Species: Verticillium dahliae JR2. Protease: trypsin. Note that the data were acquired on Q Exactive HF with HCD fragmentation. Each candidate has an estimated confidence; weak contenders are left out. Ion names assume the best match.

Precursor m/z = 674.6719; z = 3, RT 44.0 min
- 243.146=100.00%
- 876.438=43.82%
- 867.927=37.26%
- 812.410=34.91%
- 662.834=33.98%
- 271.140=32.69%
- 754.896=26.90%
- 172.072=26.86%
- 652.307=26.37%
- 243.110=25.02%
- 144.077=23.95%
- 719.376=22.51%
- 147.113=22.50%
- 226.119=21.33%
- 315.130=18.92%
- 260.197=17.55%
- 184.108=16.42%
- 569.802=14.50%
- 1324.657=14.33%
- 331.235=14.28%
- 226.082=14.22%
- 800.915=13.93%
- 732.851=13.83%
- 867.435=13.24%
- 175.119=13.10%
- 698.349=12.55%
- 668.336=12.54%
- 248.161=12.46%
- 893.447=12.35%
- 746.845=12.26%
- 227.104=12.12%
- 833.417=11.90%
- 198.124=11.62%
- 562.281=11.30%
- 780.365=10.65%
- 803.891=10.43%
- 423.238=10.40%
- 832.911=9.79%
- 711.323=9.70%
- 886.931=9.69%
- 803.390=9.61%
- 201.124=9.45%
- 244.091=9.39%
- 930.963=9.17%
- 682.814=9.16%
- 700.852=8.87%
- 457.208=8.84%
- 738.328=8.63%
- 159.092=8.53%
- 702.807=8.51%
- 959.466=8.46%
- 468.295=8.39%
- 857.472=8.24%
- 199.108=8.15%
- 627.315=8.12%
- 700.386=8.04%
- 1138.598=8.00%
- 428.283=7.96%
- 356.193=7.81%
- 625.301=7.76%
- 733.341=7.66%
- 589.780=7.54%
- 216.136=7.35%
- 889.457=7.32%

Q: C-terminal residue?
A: Lysine (K)

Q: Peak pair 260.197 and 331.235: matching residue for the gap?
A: Difference 71.038, in line with alanine (A) (residue mass 71.037).

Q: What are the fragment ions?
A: y1 +K (147.113), y2 +L (260.197), y3 +A (331.235), y4 +H (468.295), y10 (1138.598), y10^2 (569.802), y11^2 +D (627.315), y12 +A (1324.657), y12^2 (662.834), y13^2 +I (719.376), y14^2 +A (754.896), y15^2 +D (812.410), y16^2 +Q (876.438), b1 +[Carbamidomethyl]-N (172.072), b2 +V (271.140), b6 (698.349), y15-NH3^2 (803.891), y16-H2O^2 (867.435), y16-NH3^2 (867.927), a1 (144.077), a2 (243.146), internal-QD (244.091), internal-QDA (315.130)

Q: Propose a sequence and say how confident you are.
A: [Carbamidomethyl]-NVQDAIADAEQRGEHALK
Confidence in the match: very likely, 85%
Competing matches: another sequence or form - long shot, 15%